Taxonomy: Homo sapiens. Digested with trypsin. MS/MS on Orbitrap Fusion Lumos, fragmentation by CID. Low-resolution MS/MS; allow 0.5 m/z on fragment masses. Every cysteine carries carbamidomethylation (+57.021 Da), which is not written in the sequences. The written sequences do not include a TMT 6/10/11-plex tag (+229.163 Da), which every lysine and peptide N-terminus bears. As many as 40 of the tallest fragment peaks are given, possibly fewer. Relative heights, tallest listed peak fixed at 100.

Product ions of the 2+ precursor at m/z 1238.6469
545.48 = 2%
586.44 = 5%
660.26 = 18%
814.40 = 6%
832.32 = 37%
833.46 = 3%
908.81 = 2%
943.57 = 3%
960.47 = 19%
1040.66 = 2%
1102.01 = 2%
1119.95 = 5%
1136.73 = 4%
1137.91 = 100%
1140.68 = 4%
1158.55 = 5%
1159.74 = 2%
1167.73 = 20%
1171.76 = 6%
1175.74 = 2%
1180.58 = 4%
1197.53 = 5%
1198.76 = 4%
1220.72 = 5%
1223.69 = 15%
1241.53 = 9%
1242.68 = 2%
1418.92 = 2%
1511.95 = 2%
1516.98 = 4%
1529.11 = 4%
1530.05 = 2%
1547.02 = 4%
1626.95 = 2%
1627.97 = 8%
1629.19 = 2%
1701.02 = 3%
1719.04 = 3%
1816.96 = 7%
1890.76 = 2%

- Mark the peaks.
  586.44 is y3+ +PLK | 1040.66 is y5+ +PK | 1137.91 is y6+ +P | 1516.98 is y9+ +PTT[Phospho] | 1816.96 is y12+ +GDQ | 545.48 is b3+ +EGE | 660.26 is b4+ +D | 832.32 is b6+ +GD | 960.47 is b7+ +Q | 1158.55 is b9+ +PT | 1890.76 is b13+ | 1119.95 is y6-H2O+ | 1220.72 is y7-H3PO4+ | 1418.92 is y9-H3PO4+ | 1547.02 is y10-H3PO4+ | 1626.95 is y10-H2O+ | 1627.97 is y10-NH3+ | 1719.04 is y12-H3PO4+ | 814.40 is b6-H2O+ | 1140.68 is b9-H2O+ | 1241.53 is b10-H3PO4+ | 833.46 is b6+ iso1 | 1159.74 is b9+ iso1 | 1242.68 is b10-H3PO4+ iso1

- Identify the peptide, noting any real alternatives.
  - EGEDGDQPTT[Phospho]PPKPLK - 98%

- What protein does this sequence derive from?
  DNA ligase 1 (LIG1, P18858), residues 174 to 189.

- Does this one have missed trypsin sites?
  Zero.

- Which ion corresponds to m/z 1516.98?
  The peak at m/z 1516.98 comes from y9+, that is, the last 9 residues (PTTPPKPLK), charge 1+.